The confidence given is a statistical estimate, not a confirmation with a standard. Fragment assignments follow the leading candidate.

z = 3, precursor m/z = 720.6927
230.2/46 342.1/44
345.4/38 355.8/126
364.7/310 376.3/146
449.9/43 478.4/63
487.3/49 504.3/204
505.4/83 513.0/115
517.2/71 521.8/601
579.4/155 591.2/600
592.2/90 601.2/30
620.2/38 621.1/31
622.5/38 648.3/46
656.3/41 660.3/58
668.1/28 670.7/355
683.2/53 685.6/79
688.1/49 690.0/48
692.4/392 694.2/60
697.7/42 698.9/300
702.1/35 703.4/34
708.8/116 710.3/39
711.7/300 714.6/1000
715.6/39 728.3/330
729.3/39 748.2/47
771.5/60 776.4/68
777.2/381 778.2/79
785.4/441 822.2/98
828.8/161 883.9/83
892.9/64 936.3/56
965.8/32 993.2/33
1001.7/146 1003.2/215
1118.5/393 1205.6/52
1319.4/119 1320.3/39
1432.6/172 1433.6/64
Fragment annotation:
364.7 → y4++
376.3 → y1
449.9 → y6++
478.4 → y7++
487.3 → y2-NH3
504.3 → y2
505.4 → y2 M+1
513.0 → y8-H2O++
517.2 → b3
521.8 → y8++
579.4 → y9++
591.2 → y3
592.2 → y3 M+1
648.3 → b4
660.3 → b11++
692.4 → y11++
710.3 → y4-H2O
714.6 → parent-H2O+++
728.3 → y4
729.3 → y4 M+1
776.4 → b13-H2O++
777.2 → b5
778.2 → b5 M+1
785.4 → b13++
822.2 → y13++
828.8 → b14++
883.9 → b15-H2O++
892.9 → b15++
1003.2 → b7
1118.5 → b8
1205.6 → b9
1319.4 → b11
1320.3 → b11 M+1
1432.6 → b12
1433.6 → b12 M+1
Hits:
1. [TMT6plex]-SAEMEPEDSGGIHSQK[TMT6plex] 99%
Formula: C84[13C]8H148N22[15N]2O33S | Explained intensity: 75% | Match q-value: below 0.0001 | Species: Mus musculus | Order not shown by the fragments: S1-E3, P6-E7

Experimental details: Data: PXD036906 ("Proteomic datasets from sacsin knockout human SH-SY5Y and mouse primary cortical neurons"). The sample was taken from Mus musculus. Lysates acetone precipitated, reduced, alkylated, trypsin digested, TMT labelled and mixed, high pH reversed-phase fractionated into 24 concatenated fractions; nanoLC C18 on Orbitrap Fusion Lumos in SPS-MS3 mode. The digest was prepared with trypsin. Precursors were fragmented using CID. Fragment tolerance: 0.5 m/z.